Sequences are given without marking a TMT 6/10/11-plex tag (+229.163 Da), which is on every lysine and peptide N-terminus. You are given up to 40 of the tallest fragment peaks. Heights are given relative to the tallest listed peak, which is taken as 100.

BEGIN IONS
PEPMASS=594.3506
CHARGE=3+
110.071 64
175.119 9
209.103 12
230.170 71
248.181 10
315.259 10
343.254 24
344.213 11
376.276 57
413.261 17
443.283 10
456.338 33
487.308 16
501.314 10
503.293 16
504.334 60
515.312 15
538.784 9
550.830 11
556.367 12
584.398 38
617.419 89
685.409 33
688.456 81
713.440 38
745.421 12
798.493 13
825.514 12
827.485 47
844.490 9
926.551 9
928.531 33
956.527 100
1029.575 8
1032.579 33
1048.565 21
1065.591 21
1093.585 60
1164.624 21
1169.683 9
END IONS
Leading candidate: IIQENEHALQK - almost certain, 99%
Precursor mass error: +2.9 ppm
Matched intensity: 78%
Cleavages seen: 10 of 10
Precursor neutral mass: 1780.030 Da
Order not shown by the fragments: none
What each peak is: imm. H 110.071, int. HA 209.103, tag ion 230.170, a(1) 315.259, b(1) 343.254, y(1) 376.276, y(5) 2+ 413.261, b(2) 456.338, y(2)-NH3 487.308, y(2) 504.334, b(7)-NH3 2+ 538.784, b(3) 584.398, y(3) 617.419, y(4) 688.456, b(4) 713.440, y(5) 825.514, b(5) 827.485, a(6) 928.531, b(6) 956.527, a(7) 1065.591, b(7) 1093.585, b(8) 1164.624

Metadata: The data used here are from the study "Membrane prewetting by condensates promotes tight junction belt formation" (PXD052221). Taxonomy: Canis lupus familiaris. The peptides result from digestion with trypsin. Data acquired on Orbitrap Fusion Lumos.